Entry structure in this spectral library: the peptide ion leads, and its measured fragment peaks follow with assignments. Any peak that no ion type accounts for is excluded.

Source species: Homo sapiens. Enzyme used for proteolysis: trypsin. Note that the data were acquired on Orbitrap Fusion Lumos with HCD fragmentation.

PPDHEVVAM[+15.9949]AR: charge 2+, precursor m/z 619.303
158.092 75 y1-NH3
175.119 170 y1
195.112 42 b2
246.156 64 y2
310.140 273 b3
350.146 124 internal PDH
382.136 58 internal DHE
400.230 106 y4-CH4SO
419.204 78 a4
432.738 280 y8-CH4SO(2+)
447.199 96 b4
464.229 82 y4
464.737 185 y8(2+)
479.188 121 internal PDHE
490.252 75 y9-CH4SO(2+)
499.299 198 y5-CH4SO
522.252 56 y9(2+)
538.778 389 y10-CH4SO(2+)
548.247 45 a5
561.771 66 y10-H2O(2+)
563.296 150 y5
570.777 213 y10(2+)
576.245 109 b5
587.304 999 parent-CH4SO(2+)
598.368 354 y6-CH4SO
610.296 41 parent-H2O(2+)
610.799 44 parent-H2O(2+)+i
647.317 62 a6
662.365 219 y6
675.311 80 b6
677.323 38 internal PDHEVV
727.409 395 y7-CH4SO
746.382 99 a7
774.379 71 b7
791.408 203 y7
845.414 62 b8
864.468 339 y8-CH4SO
928.463 133 y8
979.495 193 y9-CH4SO
1043.492 69 y9
1076.546 220 y10-CH4SO
1140.547 50 y10
Certainty: near certain, 99%

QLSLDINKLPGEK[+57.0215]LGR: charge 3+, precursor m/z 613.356
173.129 45 internal LS-CO
201.124 56 internal LS
214.155 140 a2
224.140 36 b2-H2O
225.124 24 b2-NH3
229.118 25 internal LD
232.141 21 y2
242.150 45 b2
243.146 75 internal NK
311.172 23 b3-H2O
312.156 33 b3-NH3
316.151 89 internal SLD
329.182 17 b3
343.162 18 internal DIN
345.225 26 y3
356.230 38 internal INK
407.233 244 y7(2+)
425.243 19 b4-NH3
429.235 19 internal LSLD
463.774 19 y8(2+)
469.313 26 internal INKL
471.257 21 internal DINK
504.299 47 b9-H2O(2+)
530.342 47 y4
539.284 83 b5-H2O
607.351 28 parent-H2O(3+)
641.383 29 y11(2+)
652.367 49 b6-H2O
659.383 23 y5
698.899 50 y12(2+)
716.406 98 y6
790.445 17 y14-NH3(2+)
796.434 29 y7-NH3
798.958 77 y14(2+)
813.458 999 y7
894.504 45 b8-H2O
926.541 142 y8
1008.573 23 b9-NH3
1054.636 37 y9
1168.672 37 y10
Certainty: very likely, 85%